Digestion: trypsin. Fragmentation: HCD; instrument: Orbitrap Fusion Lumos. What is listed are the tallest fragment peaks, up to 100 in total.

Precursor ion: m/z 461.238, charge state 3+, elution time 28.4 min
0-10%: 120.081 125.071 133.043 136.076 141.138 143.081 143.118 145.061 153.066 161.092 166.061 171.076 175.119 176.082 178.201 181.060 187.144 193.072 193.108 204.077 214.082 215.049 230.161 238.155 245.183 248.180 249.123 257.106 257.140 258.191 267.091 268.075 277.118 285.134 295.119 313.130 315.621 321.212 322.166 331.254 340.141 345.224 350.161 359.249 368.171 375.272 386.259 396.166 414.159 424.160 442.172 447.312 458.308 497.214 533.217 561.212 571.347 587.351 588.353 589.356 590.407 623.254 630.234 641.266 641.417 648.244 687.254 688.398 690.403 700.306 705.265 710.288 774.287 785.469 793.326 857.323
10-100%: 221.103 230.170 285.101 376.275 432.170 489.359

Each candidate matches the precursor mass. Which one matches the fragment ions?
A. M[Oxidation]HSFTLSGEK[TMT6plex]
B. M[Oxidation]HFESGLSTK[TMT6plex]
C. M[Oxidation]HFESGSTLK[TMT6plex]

The answer is C. Matching b and y ions: 2 for A, 6 for B and 9 for C.

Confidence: probable
Explained peaks:
  376.275 y1
  489.359 y2
  245.183 y2^2+
  590.407 y3
  285.101 b2
  432.170 b3
  561.212 b4
  648.244 b5
  705.265 b6
  359.249 y1-NH3
  221.103 b2-CH4SO
  267.091 b2-H2O
  368.171 b3-CH4SO
  414.159 b3-H2O
  497.214 b4-CH4SO
  630.234 b5-H2O
  315.621 b5-H2O^2+
  641.266 b6-CH4SO
  687.254 b6-H2O
  774.287 b7-H2O
  257.106 a2
  533.217 a4
  145.061 internal SG
  249.123 internal FE-CO
  257.140 internal HF-CO
  277.118 internal FE
  285.134 internal HF
  120.081 Imm-F
  230.170 intact tag